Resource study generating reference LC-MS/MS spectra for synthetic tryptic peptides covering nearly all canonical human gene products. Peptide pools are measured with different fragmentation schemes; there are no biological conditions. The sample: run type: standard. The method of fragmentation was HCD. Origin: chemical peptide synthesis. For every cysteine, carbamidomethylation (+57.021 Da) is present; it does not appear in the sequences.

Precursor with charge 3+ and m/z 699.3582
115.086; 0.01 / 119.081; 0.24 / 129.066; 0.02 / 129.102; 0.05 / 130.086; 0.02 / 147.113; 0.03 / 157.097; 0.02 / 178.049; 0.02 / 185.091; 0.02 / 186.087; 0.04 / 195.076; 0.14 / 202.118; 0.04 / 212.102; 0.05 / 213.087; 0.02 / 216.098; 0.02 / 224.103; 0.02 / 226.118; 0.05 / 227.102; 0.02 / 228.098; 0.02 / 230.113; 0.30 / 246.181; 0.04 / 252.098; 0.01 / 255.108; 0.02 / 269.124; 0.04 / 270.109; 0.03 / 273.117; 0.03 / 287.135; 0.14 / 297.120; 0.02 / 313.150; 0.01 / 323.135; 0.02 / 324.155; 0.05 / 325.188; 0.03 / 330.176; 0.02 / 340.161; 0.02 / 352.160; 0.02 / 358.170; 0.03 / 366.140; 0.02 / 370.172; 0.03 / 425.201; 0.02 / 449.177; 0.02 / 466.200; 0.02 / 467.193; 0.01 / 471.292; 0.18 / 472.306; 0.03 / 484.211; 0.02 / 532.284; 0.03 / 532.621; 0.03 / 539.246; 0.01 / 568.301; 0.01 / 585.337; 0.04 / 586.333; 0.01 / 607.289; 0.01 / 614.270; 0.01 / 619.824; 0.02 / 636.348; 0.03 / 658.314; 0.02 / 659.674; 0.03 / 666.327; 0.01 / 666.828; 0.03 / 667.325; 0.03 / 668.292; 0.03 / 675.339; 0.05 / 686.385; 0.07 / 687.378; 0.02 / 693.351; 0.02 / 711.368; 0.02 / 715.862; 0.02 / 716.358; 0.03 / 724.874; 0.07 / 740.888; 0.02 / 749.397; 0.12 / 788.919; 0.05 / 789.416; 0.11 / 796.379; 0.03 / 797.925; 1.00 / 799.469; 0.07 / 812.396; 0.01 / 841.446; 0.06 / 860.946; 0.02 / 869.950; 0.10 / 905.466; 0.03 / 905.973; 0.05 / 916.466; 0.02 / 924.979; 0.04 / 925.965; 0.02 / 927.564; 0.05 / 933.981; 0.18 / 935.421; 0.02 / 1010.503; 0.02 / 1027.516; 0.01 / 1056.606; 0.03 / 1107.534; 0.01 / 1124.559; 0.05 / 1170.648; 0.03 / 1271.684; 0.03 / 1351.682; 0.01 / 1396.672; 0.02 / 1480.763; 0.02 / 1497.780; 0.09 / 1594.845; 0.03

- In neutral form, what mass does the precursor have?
  The expression (m/z − 1.00728) × 3 evaluates to 2095.053 Da.

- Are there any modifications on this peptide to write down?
  No modifications to list.

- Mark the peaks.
  int(GA)	129.066
y1-H2O	129.102
y1-NH3	130.086
y1	147.113
int(SP-CO)	157.097
int(SP)	185.091
int(QG)	186.087
a2	202.118
b2-H2O	212.102
b2-NH3	213.087
int(TN)	216.098
int(PQ)	226.118
int(PE)	227.102
b2	230.113
y2	246.181
b3-H2O	269.124
b3-NH3	270.109
int(GAGS)	273.117
b3	287.135
int(TNP)	313.150
int(PPE)	324.155
int(PQV)	325.188
a4	330.176
b4-H2O	340.161
b4	358.170
int(PPET)	425.201
y4	471.292
b6-H2O	484.211
int(PPETN)	539.246
y5-NH3	568.301
y5	585.337
y11²⁺	636.348
int(PPETNE)	668.292
y6	686.385
precursor-H2O³⁺	693.351
y13-NH3²⁺	740.888
y13²⁺	749.397
y14-H2O²⁺	788.919
y14-NH3²⁺	789.416
y14²⁺	797.925
y7	799.469
y15²⁺	841.446
y16-H2O²⁺	860.946
y16²⁺	869.950
y17²⁺	905.466
y17²⁺ M+1	905.973
y18-H2O²⁺	924.979
y8	927.564
y18²⁺	933.981
y9	1056.606
y10	1170.648
y11	1271.684
y13-NH3	1480.763
y13	1497.780
y14	1594.845

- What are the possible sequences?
  TQGAGSPPETNEKLTNPQVK
Est. probability: 0.99